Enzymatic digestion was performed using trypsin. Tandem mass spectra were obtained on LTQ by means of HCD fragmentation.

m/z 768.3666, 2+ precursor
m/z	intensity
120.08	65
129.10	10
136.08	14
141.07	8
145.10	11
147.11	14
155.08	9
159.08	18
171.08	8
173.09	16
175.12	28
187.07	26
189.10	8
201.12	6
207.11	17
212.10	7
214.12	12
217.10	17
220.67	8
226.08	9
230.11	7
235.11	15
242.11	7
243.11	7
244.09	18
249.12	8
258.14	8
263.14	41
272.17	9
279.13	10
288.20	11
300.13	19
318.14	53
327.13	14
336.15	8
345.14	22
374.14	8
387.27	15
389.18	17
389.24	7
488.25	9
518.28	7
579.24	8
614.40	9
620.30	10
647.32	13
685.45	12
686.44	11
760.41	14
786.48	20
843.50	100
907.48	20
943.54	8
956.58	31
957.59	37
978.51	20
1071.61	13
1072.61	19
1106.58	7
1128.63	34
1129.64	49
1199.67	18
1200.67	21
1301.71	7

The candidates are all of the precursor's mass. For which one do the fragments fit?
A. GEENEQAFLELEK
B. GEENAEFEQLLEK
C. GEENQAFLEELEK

C (GEENQAFLEELEK).

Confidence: 0.99
Annotated peaks: 120.08 (imm(F)) | 129.10 (y1-H2O) | 147.11 (y1) | 159.08 (a2) | 187.07 (b2) | 258.14 (y2-H2O) | 389.24 (y3) | 518.28 (y4) | 647.32 (y5) | 760.41 (y6) | 907.48 (y7) | 978.51 (y8)
Apparently also in the isolation window: FSTAGDIGTANIVLR, 2+, precursor 767.92. Ions: 175.12 (y1) | 235.11 (b2) | 288.20 (y2) | 336.15 (b3) | 387.27 (y3) | 579.24 (b6) | 614.40 (y5) | 786.48 (y7) | 843.50 (y8) | 956.58 (y9) | 1071.61 (y10) | 1128.63 (y11) | 1199.67 (y12)